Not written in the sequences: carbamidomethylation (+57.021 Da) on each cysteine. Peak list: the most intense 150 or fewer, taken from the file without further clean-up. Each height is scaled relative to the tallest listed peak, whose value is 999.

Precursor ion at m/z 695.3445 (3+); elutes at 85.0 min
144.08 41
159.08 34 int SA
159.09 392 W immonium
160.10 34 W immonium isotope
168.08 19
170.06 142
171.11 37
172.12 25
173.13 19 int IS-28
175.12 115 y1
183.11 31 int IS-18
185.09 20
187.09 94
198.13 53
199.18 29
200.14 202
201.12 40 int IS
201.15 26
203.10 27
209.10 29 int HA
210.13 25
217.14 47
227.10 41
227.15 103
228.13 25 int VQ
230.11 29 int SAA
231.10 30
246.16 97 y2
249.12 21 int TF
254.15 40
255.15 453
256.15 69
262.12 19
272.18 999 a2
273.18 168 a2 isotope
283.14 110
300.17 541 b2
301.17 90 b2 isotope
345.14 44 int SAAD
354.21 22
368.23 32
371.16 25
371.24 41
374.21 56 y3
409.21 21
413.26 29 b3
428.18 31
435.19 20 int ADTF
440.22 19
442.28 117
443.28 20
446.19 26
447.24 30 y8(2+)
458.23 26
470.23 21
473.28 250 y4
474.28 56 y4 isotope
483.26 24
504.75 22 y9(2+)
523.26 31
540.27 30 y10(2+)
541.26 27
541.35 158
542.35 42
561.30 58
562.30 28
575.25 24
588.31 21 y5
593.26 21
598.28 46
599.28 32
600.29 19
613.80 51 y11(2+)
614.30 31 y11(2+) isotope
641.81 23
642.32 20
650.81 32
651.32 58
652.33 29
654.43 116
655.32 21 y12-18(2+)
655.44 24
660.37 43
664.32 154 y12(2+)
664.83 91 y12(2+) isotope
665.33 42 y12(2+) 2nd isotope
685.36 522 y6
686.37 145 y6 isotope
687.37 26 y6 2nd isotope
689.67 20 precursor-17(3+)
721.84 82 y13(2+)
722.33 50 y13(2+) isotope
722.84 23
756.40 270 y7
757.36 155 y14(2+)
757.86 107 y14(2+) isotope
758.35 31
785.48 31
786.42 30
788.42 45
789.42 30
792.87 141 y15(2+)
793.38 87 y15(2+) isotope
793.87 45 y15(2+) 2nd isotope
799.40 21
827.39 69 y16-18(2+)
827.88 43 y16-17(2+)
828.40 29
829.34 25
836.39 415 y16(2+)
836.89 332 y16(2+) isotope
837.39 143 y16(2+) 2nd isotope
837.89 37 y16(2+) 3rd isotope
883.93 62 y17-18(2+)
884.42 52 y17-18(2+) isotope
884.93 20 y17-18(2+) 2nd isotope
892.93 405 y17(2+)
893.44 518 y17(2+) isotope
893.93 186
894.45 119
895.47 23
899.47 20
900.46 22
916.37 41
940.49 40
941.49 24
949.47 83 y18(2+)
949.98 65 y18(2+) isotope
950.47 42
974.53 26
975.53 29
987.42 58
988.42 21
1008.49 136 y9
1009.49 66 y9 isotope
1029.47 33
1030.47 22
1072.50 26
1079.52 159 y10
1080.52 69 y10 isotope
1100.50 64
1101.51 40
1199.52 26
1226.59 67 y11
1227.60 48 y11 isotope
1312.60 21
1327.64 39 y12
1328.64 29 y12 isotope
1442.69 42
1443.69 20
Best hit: WLISAADTFADHAPDVQAR - almost certain, 99%
Mods: none
Formula: C93H138N26O29
Calculated monoisotopic mass: 2083.0123 Da
Mass error: -0.3 ppm
Share of listed intensity explained: 66%
Bond coverage: 18 of 18
Protein: Uncharacterized protein (Pden_2758, A1B5P8)
Organism: Paracoccus denitrificans
Observed mass: 2083.012 Da
Probable co-eluting peptide: TEIGAHAFIGSDTMLVAPVR (3+, m/z 695.70): 231.10 (b2) | 371.24 (y3) | 442.28 (y4) | 541.35 (y5) | 654.43 (y6) | 785.48 (y7) | 940.49 (b9)

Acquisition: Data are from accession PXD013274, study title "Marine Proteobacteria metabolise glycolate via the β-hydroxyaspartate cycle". The sample originates from Paracoccus denitrificans PD1222. Conditions of this sample: strain: PD1222; material: cells; time: mid-exponential phase; extract: SDS lysate, tryptic peptides (SP3). For digestion, trypsin was used. Spectra were acquired on Q Exactive.